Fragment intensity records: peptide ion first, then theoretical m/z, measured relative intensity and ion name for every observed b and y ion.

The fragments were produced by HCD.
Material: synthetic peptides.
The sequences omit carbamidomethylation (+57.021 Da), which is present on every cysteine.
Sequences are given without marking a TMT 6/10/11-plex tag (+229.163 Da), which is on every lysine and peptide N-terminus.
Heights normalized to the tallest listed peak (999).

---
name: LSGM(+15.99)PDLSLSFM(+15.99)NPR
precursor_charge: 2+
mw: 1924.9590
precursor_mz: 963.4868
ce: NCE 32
msms:
  272.172: 599  # y2
  343.254: 999  # b1
  430.286: 400  # b2
  487.308: 400  # b3
  634.343: 799  # b4
  846.423: 599  # b6
  1080.551: 599  # y9
  1292.630: 599  # y11

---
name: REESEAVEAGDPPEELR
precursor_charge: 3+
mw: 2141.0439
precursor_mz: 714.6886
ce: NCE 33
msms:
  175.119: 40  # y1
  288.203: 90  # y2
  322.174: 20  # y5++
  322.682: 30  # b3++
  366.198: 10  # b4++
  370.701: 150  # y6++
  417.246: 30  # y3
  430.719: 130  # b5++
  466.238: 200  # b6++
  515.772: 180  # b7++
  546.288: 10  # y4
  580.293: 390  # b8++
  615.812: 120  # b9++
  643.341: 110  # y5
  644.323: 90  # b10++
  701.836: 639  # b11++
  740.394: 999  # y6
  750.362: 10  # b12++
  855.421: 10  # y7
  860.431: 50  # b5
  912.442: 40  # y8
  931.468: 100  # b6
  983.479: 40  # y9
  984.473: 20  # b16++
  1030.537: 50  # b7
  1112.522: 40  # y10
  1159.579: 30  # b8
  1402.665: 40  # b11

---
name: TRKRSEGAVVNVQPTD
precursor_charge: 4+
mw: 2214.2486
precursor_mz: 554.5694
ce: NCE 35
msms:
  134.045: 10  # y1
  235.092: 110  # y2
  332.145: 400  # y3
  481.965: 70  # b9+++
  514.988: 120  # b10+++
  553.002: 999  # b11+++
  586.025: 190  # b12+++
  608.880: 10  # b6++
  628.711: 190  # b13+++
  672.909: 10  # b8++
  722.443: 50  # b9++
  771.978: 60  # b10++
  828.999: 450  # b11++
  878.533: 90  # b12++

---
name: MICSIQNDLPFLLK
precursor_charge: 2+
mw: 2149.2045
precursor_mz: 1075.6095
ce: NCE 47
msms:
  361.211: 999  # b1
  376.276: 420  # y1
  474.295: 370  # b2
  489.360: 180  # y2
  602.444: 80  # y3
  634.325: 310  # b3
  721.357: 290  # b4
  749.512: 20  # y4
  834.442: 80  # b5
  846.565: 70  # y5
  962.500: 30  # b6
  1076.543: 20  # b7
  1191.570: 60  # b8